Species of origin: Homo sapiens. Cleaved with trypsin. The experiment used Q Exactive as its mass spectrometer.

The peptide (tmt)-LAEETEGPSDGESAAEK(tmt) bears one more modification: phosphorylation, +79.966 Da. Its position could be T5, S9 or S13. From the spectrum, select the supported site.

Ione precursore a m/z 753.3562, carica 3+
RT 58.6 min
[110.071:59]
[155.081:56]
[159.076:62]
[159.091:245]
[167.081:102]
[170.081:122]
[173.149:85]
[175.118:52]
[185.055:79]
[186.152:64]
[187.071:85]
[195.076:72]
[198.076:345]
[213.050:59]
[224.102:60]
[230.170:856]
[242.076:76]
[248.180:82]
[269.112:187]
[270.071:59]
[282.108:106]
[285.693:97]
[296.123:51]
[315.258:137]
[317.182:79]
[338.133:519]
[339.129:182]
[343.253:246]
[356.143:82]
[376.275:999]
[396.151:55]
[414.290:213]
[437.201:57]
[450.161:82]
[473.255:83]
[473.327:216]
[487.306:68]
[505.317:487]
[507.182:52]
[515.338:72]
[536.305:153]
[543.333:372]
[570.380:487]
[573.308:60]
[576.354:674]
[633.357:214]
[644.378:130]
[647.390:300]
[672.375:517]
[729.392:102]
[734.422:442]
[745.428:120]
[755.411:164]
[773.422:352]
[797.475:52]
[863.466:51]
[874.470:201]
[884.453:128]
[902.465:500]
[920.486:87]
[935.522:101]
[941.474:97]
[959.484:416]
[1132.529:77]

The site that agrees with b5 at 773.422 and b7 at 959.484 is S9 and not T5. Looking at y5 at 734.422, y6 at 863.466 and y7 at 920.486, the match is with S9, not with S13. site: S9 | peptide: (tmt)-LAEETEGPS(ph)DGESAAEK(tmt).

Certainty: very high, 99%
Peaks accounted for: y1 (376.275), y2 (505.317), y3 (576.354), y4 (647.390), y5 (734.422), y6 (863.466), y7 (920.486), b1 (343.253), b2 (414.290), b3 (543.333), b4 (672.375), b5 (773.422), b6 (902.465), b7 (959.484), y2-H2O (487.306), b5-H2O (755.411), b6-H2O (884.453), b7-H2O (941.474), a1 (315.258), a3 (515.338), a4 (644.378), a5 (745.428), a6 (874.470), int GP (155.081), int SA (159.076), int EG (187.071), whole tag (230.170)